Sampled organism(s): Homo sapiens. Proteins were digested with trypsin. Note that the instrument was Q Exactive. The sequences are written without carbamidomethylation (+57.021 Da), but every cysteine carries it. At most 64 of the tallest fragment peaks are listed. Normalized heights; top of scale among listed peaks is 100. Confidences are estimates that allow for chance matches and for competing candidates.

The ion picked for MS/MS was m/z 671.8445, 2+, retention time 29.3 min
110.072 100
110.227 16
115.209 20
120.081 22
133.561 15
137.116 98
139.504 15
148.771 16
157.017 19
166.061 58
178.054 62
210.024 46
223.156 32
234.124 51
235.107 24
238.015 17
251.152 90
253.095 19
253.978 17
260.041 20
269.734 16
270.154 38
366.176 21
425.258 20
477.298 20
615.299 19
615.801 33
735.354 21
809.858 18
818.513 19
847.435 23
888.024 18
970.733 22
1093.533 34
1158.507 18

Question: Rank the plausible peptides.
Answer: LHDELEEAK[+8.0142]DK[+8.0142]
How sure: very high

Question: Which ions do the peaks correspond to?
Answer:
y2 270.154
y4 477.298
y10(2+) 615.299
b2 251.152
b3 366.176
y1-H2O 137.116
a2 223.156
imm(H) 110.072

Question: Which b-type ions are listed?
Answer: b2 and b3.